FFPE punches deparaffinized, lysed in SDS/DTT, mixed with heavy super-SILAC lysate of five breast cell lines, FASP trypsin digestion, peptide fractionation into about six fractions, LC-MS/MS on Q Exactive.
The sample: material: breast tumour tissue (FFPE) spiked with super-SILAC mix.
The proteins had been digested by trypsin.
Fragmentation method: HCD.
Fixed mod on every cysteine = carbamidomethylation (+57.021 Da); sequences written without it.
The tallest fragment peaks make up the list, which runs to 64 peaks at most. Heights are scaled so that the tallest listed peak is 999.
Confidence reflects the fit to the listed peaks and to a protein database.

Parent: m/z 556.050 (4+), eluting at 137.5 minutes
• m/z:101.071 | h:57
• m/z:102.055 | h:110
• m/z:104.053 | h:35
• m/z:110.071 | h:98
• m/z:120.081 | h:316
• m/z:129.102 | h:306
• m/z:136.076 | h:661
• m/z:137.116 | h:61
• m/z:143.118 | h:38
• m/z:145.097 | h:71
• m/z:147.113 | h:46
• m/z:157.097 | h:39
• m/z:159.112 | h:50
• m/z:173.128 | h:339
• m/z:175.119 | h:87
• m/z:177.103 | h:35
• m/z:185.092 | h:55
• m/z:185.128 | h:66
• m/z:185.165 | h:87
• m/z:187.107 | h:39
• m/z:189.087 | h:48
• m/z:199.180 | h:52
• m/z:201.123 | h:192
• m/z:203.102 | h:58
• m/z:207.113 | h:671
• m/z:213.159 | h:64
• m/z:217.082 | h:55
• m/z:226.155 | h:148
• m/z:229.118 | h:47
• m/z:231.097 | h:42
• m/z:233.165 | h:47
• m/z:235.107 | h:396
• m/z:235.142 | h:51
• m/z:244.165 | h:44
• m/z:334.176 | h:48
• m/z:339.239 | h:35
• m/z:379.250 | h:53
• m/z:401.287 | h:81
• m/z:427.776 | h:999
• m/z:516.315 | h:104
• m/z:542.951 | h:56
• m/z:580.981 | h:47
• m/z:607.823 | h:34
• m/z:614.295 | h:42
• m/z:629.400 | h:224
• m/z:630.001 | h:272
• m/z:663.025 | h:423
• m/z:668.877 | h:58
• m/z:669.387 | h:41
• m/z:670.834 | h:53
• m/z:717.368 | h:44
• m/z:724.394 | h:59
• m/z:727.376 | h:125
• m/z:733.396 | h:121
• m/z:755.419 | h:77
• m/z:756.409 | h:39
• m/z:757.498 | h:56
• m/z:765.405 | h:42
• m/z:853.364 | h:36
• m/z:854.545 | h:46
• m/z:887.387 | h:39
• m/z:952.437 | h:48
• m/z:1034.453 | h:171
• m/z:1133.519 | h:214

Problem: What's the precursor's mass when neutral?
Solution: A neutral mass of 2220.171 Da follows from (m/z − 1.00728) × 4.

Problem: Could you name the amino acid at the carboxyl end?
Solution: R = arginine.

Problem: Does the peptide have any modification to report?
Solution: Nope.

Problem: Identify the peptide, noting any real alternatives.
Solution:
1) AYVFERDQSVGDPKIDLIR [almost certain]

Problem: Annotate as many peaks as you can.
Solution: {"101.071": "imm. Q", "102.055": "imm. E", "120.081": "imm. F", "129.102": "internal-VG-CO", "136.076": "imm. Y", "157.097": "internal-VG", "159.112": "internal-SV-CO", "175.119": "y(1)", "187.107": "internal-SV", "201.123": "internal-ID-CO", "207.113": "a(2)", "226.155": "internal-PK", "229.118": "internal-ID", "235.107": "b(2)", "334.176": "b(3)", "339.239": "internal-PKI", "379.250": "y(6)^2", "401.287": "y(3)", "427.776": "y(7)^2", "516.315": "y(4)", "580.981": "y(15)^3", "629.400": "y(5)", "630.001": "y(16)^3", "663.025": "y(17)^3", "757.498": "y(6)", "854.545": "y(7)"}

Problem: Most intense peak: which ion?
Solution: The peak at m/z 427.776 is the ion y(7)^2, which here means the last 7 residues (PKIDLIR), charge 2+.

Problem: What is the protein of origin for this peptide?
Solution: Lysosome membrane protein 2 (SCARB2, Q14108), residues 116 to 134.